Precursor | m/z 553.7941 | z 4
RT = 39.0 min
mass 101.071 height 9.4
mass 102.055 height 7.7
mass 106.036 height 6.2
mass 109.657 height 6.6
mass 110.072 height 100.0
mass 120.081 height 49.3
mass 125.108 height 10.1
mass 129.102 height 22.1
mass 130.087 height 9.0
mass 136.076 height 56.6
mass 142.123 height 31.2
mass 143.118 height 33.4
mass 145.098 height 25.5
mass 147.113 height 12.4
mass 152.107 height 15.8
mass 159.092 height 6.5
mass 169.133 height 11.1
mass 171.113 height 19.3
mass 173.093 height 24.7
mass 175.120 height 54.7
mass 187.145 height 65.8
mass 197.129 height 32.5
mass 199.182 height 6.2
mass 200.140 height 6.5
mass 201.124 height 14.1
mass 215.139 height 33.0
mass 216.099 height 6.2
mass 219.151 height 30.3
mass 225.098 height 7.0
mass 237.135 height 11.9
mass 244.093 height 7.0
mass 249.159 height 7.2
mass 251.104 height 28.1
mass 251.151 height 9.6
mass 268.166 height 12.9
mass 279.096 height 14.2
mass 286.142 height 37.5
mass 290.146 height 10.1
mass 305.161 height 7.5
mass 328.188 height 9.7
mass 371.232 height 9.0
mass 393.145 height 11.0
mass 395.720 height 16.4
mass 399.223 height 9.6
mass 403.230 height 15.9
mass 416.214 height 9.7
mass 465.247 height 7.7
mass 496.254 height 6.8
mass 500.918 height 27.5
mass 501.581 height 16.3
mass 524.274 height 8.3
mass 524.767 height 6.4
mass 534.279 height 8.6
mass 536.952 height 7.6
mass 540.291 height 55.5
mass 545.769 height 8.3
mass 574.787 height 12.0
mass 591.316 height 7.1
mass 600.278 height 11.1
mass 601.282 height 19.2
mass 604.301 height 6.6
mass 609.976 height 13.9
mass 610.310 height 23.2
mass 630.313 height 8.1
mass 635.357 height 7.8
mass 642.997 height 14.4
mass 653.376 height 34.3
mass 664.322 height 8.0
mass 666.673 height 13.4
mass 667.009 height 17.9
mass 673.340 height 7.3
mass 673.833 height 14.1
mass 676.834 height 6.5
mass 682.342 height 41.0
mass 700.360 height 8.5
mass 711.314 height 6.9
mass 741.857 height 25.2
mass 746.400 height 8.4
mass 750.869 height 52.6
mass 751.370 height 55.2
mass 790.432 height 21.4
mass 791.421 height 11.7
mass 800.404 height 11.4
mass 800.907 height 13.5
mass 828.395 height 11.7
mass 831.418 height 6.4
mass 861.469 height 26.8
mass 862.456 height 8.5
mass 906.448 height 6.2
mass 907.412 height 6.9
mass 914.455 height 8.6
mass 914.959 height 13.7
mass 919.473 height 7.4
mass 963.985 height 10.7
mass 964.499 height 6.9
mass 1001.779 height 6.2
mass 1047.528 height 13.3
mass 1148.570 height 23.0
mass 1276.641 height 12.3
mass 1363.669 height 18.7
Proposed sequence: LTAVDLVHSQTGAEHLHIDR, 99%
Modified residues: none
Error: +3.5 ppm
Intensity explained: 66%
Backbone bonds with an ion: 17 of 19
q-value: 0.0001
Protein match: Presequence protease, mitochondrial (CYM1, P32898)
Protein positions: 42-61
Neutral mass: 2211.147 Da
Stretches of unproven order: D5-L6, G12-A13
Explained peaks: 101.071: imm Q; 102.055: imm E; 110.072: imm H; 143.118: internal AV-CO; 145.098: internal TA-CO; 171.113: internal AV; 173.093: internal TA; 175.120: y(1); 187.145: a(2); 197.129: b(2)-H2O; 215.139: b(2); 216.099: internal SQ; 225.098: internal HS; 237.135: internal VH; 251.151: internal HL; 268.166: b(3)-H2O; 286.142: internal AVD; 290.146: y(2); 328.188: internal VDL; 395.720: y(6)^2; 399.223: internal AVDL; 403.230: y(3); 465.247: internal DLVH; 500.918: y(13)^3; 524.274: y(9)^2; 540.291: y(4); 574.787: y(10)^2; 609.976: y(16)^3; 610.310: y(16)^3 isotope; 630.313: y(11)-NH3^2; 635.357: y(5)-H2O; 642.997: y(17)^3; 653.376: y(5); 666.673: y(18)^3; 667.009: y(18)^3 isotope; 673.340: y(12)-H2O^2; 673.833: y(12)-NH3^2; 682.342: y(12)^2; 700.360: y(19)^3; 741.857: y(13)-H2O^2; 750.869: y(13)^2; 751.370: y(13)^2 isotope; 790.432: y(6); 800.404: y(14)^2; 800.907: y(14)^2 isotope; 914.455: y(16)^2; 914.959: y(16)^2 isotope; 919.473: y(7); 963.985: y(17)^2; 1047.528: y(9); 1148.570: y(10); 1276.641: y(11); 1363.669: y(12)

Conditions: The sample derives from Saccharomyces cerevisiae. The sample: material: mitochondria; genotype: wild type; method: Orbitrap Exploris 480, DDA positive mode. Digestion was done with trypsin. The peptide ions were fragmented by HCD.